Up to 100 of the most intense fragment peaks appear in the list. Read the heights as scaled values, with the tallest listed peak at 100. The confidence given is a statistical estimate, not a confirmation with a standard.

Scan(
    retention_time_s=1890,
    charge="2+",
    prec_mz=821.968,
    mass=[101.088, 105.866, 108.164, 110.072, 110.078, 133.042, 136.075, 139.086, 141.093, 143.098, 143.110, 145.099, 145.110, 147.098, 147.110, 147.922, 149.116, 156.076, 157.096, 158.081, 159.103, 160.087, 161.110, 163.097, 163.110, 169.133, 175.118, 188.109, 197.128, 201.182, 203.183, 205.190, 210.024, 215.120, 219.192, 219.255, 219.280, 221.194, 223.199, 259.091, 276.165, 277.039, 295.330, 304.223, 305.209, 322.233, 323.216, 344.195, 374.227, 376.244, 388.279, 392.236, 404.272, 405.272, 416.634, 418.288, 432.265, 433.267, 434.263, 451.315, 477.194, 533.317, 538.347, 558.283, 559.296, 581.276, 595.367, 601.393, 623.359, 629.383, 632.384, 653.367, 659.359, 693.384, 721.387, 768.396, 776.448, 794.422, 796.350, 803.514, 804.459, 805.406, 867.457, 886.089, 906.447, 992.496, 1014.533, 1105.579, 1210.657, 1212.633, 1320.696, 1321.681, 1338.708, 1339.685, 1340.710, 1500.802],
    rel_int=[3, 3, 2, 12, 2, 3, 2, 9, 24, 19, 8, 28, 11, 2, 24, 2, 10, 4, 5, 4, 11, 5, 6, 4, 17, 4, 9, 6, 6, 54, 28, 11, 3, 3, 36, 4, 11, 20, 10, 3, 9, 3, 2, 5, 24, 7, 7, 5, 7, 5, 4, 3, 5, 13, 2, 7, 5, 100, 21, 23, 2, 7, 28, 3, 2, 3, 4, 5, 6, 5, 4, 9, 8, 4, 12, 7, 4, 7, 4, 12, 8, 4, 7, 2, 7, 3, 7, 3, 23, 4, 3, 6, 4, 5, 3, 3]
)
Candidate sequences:
- (itraq8)-QPVFVDDSK(itraq8) - very high
PTMs: an iTRAQ 8-plex tag on the N-terminus and an iTRAQ 8-plex tag on K9; Bond coverage: 7 of 8; From protein: glutamyl aminopeptidase (C7M84_011596, A0A3R7NYB6); Residues: 190-198; Organism: Penaeus vannamei; Observed mass: 1641.921 Da; Termini: one end was not made by the enzyme
Fragment ions:
y1+	451.315
y2+	538.347
y3+	653.367
y4+	768.396
y5+	867.457
y6+	1014.533
y8+	1210.657
b1+	433.267
b3+	629.383
b4+	776.448
b7+	1105.579
a1+	405.272
a3+	601.393
int(PVF)	344.195
int(FVDD)	477.194
int(PVFVD)	558.283
tag ion	305.209

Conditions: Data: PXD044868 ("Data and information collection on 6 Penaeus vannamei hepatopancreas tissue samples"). Sample origin: Penaeus vannamei. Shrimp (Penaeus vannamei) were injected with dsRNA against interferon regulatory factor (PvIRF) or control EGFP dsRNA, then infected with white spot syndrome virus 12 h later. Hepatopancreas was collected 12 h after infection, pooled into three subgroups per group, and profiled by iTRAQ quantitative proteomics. The sample: material: hepatopancreas; treatment: white spot syndrome virus infection; time: 12 h post infection. The proteins had been digested by trypsin. Instrument of acquisition: Q Exactive HF.